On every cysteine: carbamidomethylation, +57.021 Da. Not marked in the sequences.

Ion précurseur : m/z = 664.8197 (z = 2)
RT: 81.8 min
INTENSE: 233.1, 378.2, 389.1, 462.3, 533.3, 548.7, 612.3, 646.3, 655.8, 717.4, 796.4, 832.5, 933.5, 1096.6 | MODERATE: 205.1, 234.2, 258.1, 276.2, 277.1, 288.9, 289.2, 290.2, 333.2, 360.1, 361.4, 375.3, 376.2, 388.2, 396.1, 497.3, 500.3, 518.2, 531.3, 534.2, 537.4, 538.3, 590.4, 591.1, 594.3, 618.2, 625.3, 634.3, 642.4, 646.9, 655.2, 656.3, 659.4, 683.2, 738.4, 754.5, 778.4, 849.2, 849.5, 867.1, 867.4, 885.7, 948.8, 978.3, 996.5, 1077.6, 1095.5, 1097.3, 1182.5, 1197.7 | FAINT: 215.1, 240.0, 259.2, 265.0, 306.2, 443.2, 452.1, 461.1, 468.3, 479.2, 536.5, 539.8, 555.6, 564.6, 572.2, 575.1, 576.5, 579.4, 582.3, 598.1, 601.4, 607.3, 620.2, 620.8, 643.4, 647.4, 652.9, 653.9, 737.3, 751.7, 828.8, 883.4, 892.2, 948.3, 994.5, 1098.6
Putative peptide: MTYTDAIAEVSK (99%)
Elemental formula: C57H93N13O21S | Mass error: -6.1 ppm | Intensity explained: 65% | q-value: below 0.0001 | Protein match: asparagine--tRNA ligase (AB1Y20_001835, A0AB34KAM8) | Location: 480-491 | Protein's organism: Prymnesium parvum | Measured neutral mass: 1327.625 Da | Order not fixed by the main ion series: none
Labelled peaks: 205.1 a2 | 215.1 b2-H2O | 233.1 b2 | 234.2 y2 | 333.2 y3 | 378.2 b3-H2O | 396.1 b3 | 462.3 y4 | 479.2 b4-H2O | 497.3 b4 | 533.3 y5 | 534.2 y5 isotope | 548.7 y10 2+ | 594.3 b5-H2O | 612.3 b5 | 646.3 y6 | 655.8 precursor-H2O 2+ | 683.2 b6 | 717.4 y7 | 778.4 b7-H2O | 796.4 b7 | 832.5 y8 | 849.5 b8-H2O | 867.4 b8 | 933.5 y9 | 996.5 b9 | 1077.6 b10-H2O | 1095.5 b10 | 1096.6 y10 | 1182.5 b11 | 1197.7 y11

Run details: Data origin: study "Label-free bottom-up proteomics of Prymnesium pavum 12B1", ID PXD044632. The sample was obtained from Prymnesium parvum. Recorded for this sample: strain: 12B1; material: lyophilized cell pellet; extract: tryptic peptides (urea/SDS lysate). The digesting enzyme was trypsin. Acquired on Orbitrap Fusion with CID. MS2 resolution: low (0.5 m/z tolerance).